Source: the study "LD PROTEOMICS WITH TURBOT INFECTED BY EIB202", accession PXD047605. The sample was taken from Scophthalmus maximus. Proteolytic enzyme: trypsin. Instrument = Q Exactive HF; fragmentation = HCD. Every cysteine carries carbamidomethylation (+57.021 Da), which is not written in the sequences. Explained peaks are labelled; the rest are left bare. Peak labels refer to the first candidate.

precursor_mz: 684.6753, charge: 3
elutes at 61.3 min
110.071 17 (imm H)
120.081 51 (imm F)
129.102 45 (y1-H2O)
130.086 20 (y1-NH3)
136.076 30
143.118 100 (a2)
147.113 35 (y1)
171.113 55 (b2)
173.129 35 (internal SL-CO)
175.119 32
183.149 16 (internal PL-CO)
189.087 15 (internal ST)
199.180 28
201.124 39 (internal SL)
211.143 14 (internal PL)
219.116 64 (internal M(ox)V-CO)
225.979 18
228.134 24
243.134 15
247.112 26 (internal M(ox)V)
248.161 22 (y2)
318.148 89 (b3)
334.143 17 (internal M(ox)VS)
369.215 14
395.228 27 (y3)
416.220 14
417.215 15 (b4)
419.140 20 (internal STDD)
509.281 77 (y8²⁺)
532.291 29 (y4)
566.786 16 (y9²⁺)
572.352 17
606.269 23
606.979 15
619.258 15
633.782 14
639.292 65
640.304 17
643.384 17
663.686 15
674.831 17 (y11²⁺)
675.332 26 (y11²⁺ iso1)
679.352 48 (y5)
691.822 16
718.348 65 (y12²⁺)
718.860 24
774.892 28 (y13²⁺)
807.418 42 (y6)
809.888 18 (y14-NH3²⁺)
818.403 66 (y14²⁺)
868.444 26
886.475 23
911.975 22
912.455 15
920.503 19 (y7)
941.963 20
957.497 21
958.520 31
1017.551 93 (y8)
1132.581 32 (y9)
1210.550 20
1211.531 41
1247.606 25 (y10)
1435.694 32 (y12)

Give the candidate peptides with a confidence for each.
* GLM(ox)VSLSTDDPLQFHFTK, 0.99

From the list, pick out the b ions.
b2, b3 and b4.